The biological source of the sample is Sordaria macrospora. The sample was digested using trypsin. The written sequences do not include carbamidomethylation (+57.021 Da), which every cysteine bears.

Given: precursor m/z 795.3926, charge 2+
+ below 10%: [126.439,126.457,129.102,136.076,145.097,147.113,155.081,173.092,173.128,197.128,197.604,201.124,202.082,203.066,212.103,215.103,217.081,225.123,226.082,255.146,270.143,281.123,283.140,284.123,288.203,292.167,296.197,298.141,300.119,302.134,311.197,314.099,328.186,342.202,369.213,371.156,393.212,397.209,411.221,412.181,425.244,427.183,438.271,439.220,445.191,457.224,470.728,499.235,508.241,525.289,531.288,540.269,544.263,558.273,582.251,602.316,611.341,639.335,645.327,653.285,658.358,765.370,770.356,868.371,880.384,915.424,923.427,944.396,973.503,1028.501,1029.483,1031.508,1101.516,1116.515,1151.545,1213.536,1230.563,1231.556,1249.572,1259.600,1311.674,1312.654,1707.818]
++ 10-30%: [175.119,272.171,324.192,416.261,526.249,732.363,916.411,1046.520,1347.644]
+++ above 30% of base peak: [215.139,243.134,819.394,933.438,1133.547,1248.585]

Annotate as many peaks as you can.
y1 +R	175.119
y2 +I	288.203
y3 +Q	416.261
y4 +D	531.288
y5 +N	645.327
y6 +S	732.363
y7 +S	819.394
y8 +N	933.438
y9 +I	1046.520
y10 +S	1133.547
y11 +D	1248.585
y12 +V	1347.644
b2 +EL	243.134
b3 +V	342.202
b4 +D	457.224
b5 +S	544.263
y8-H2O	915.424
y8-NH3	916.411
y9-H2O	1028.501
y10-H2O(2+)	558.273
y11-H2O	1230.563
y11-NH3	1231.556
b2-H2O	225.123
b3-H2O	324.192
b4-H2O	439.220
b5-H2O	526.249
b6-H2O	639.335
a2	215.139
int SI-CO	173.128
int SI	201.124
int NS	202.082
int DS	203.066
int VD	215.103
int VDS-H2O	284.123
int VDS	302.134
int LVD	328.186

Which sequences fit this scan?
* ELVDSINSSNDQIR	0.99

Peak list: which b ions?
b2, b3, b4 and b5.